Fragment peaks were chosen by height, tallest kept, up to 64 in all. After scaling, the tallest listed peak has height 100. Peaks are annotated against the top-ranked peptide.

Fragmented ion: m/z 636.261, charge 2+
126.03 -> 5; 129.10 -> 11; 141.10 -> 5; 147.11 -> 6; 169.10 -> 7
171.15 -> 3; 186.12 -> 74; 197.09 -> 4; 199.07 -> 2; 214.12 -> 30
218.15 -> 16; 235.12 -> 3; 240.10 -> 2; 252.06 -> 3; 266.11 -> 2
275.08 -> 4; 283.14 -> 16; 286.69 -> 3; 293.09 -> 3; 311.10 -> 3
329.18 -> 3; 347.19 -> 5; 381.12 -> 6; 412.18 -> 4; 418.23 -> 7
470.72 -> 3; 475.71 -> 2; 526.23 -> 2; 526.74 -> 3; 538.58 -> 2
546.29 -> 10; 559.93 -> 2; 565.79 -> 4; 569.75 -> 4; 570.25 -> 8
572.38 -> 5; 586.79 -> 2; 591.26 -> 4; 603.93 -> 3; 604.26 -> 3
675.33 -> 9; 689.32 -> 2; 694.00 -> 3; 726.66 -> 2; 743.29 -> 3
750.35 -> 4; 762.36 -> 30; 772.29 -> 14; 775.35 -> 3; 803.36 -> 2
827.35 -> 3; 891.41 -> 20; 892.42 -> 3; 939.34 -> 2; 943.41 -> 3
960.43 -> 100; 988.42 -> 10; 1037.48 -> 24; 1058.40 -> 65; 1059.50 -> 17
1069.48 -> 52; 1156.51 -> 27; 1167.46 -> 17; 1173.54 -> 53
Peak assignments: y1-H2O at 129.10; y1 at 147.11; a2 at 186.12; b2-NH3 at 197.09; b2 at 214.12; y2 at 218.15; b3-H3PO4 at 283.14; y3-H2O at 329.18; y3 at 347.19; b3 at 381.12; b4-H3PO4 at 412.18; y4 at 418.23; y5 at 546.29; y6 at 675.33; y7 at 762.36; b8-H3PO4 at 827.35; y8 at 891.41; y9-H3PO4 at 960.43; y9 at 1058.40; y10-H3PO4 at 1059.50
Call: NVS(+79.97)ESEQAEAK [very strong, 99%]
Modifications: phosphorylation on S3
Chemical formula: C47H79N14O25P
Monoisotopic mass: 1270.5078 Da
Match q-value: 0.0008
Taxon: Exaiptasia diaphana
Observed mass: 1270.507 Da
Stretches of unproven order: N1-V2

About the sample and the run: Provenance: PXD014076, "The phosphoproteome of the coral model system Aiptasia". Taxon: Exaiptasia diaphana. Phosphoproteomics of the sea anemone Aiptasia comparing aposymbiotic (symbiont-free) and symbiotic anemones. Sample conditions: material: whole anemones; extract: TiO2 phosphopeptide enrichment after high pH fractionation. Protease used: trypsin. Peaks come from MaxQuant's processed lists, in which most multiply charged fragments are given as 1+.